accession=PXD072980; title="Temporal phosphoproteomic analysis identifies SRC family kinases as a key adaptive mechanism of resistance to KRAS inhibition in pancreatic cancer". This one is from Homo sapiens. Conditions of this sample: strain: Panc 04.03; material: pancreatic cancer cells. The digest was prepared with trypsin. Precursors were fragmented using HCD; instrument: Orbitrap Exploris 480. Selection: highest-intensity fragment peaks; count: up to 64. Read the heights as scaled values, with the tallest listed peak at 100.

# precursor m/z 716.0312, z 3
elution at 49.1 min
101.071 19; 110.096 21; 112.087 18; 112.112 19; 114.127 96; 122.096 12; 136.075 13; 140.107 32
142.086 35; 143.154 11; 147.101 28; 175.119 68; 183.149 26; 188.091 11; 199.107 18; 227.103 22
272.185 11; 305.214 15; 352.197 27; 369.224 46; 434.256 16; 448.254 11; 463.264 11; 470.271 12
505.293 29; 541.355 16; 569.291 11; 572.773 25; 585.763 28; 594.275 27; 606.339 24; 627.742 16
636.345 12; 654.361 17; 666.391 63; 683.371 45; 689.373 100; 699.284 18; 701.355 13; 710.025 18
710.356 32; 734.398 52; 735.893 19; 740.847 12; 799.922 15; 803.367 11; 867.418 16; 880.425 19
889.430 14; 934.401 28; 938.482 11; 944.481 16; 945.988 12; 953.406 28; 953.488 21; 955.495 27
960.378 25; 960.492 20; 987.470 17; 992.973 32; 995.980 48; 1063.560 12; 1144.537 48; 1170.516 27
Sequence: [+304.2071]-Y[+79.9663]QYGGLNSGRPVTPPR
How sure: possible
Lower-ranked matches: [+304.2071]-YQY[+79.9663]GGLNSGRPVTPPR (possible)
Same sequence; the site is what is uncertain.
Species: Homo sapiens
Precursor neutral mass: 2145.072 Da
Peak labels (best match):
| m/z | ion |
|---|---|
| 101.071 | Imm-Q |
| 112.087 | Imm-R-NH3 |
| 136.075 | Imm-Y |
| 175.119 | y1 |
| 305.214 | cleaved tag |
| 352.197 | y3-NH3 |
| 369.224 | y3 |
| 470.271 | y4 |
| 654.361 | y13²⁺ |
| 666.391 | y6 |
| 683.371 | precursor-H3PO4³⁺ |
| 710.025 | precursor-H2O³⁺ |
| 710.356 | precursor-NH3³⁺ |
| 735.893 | y14²⁺ |
| 740.847 | b10²⁺ |
| 799.922 | y15²⁺ |
| 880.425 | b13-H2O²⁺ |
| 889.430 | b13²⁺ |
| 953.406 | b5 |
| 1063.560 | y10-NH3 |